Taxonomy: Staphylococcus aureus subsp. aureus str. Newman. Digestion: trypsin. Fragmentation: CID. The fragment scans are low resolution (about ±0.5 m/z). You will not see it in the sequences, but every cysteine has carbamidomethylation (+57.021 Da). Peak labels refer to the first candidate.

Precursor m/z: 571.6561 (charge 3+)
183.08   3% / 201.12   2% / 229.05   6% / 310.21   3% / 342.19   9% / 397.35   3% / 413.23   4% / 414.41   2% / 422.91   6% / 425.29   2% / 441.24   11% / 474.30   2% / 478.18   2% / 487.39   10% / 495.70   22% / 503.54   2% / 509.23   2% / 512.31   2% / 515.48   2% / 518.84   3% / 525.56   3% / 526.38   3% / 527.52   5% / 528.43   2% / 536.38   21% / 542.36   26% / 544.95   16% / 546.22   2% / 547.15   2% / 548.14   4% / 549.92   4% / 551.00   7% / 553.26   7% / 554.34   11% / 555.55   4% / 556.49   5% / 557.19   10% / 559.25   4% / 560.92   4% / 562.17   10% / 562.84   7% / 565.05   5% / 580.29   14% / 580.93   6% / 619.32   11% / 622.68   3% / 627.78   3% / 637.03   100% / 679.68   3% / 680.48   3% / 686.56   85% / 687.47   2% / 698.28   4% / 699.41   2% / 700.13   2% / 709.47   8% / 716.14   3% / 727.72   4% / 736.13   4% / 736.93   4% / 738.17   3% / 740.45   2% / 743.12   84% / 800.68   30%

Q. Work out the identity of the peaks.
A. a2 = 201.12, b2 = 229.05, b3 = 342.19, b4 = 441.24, y8 2+ = 487.39, y13 3+ = 495.70, b5-H2O or y9-NH3 2+ = 536.38, y9 2+ = 544.95, b5 = 554.34, y10 2+ = 580.29, b11-NH3 2+ or b11-H2O 2+ = 619.32, y11 2+ = 637.03, y12 2+ = 686.56, b7 = 740.45, y13 2+ = 743.12, y14 2+ = 800.68

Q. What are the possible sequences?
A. LDIVIADEKEQGVRK
How sure: 99%

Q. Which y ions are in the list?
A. y8, y9, y10, y11, y12, y13 and y14.

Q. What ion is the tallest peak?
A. The annotation at m/z 637.03 is y11 2+, which stands for the last 11 residues (IADEKEQGVRK), charge 2+.

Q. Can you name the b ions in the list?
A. b2, b3, b4, b5 and b7.